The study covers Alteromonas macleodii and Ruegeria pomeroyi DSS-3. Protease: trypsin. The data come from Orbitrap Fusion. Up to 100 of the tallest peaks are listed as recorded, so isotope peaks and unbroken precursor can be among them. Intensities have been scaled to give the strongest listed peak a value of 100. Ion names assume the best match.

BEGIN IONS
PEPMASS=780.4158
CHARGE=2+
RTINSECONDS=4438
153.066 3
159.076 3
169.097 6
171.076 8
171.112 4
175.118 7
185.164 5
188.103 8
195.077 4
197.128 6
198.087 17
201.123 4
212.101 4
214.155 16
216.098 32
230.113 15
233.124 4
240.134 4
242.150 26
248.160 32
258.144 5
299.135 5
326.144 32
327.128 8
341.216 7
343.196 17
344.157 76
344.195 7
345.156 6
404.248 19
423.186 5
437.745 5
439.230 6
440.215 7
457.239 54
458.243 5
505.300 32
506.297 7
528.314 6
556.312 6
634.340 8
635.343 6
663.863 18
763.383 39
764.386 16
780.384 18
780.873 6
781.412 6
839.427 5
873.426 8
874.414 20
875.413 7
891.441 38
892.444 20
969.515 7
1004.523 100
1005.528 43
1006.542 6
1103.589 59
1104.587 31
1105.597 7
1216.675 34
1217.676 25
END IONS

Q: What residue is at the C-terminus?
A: Lysine, written K.

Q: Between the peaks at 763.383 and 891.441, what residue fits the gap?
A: gap=128.058; residue=glutamine (Q); residue mass=128.059

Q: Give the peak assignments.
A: [(1004.523, "y9"), (344.157, "b3"), (1103.589, "y10"), (457.239, "b4"), (1005.528, "y9 iso1"), (763.383, "y7"), (891.441, "y8"), (1216.675, "y11"), (326.144, "b3-H2O"), (505.300, "y5"), (216.098, "b2"), (248.160, "y2"), (1104.587, "y10 iso1"), (242.150, "int QL"), (1217.676, "y11 iso1"), (874.414, "y8-NH3"), (892.444, "y8 iso1"), (404.248, "y4"), (663.863, "y12-H2O++"), (198.087, "b2-H2O"), (343.196, "int TQL"), (764.386, "y7 iso1"), (214.155, "int QL-CO"), (230.113, "int TQ"), (188.103, "a2"), (634.340, "y6"), (873.426, "y8-H2O"), (327.128, "b3-NH3"), (341.216, "int QLV"), (440.215, "b4-NH3"), (875.413, "y8-NH3 iso1"), (1105.597, "y10 iso2"), (635.343, "y6 iso1"), (556.312, "b5"), (439.230, "b4-H2O"), (528.314, "a5"), (258.144, "int TGV"), (458.243, "b4 iso1"), (240.134, "int TGV-H2O"), (212.101, "int TQ-H2O"), (201.123, "int VT"), (159.076, "int TG")]

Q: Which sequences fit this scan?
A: NTQLVLQEETGVTK (prob. 99%)

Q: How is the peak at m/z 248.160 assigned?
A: m/z 248.160 represents y2, namely the last 2 residues (TK), charge 1+.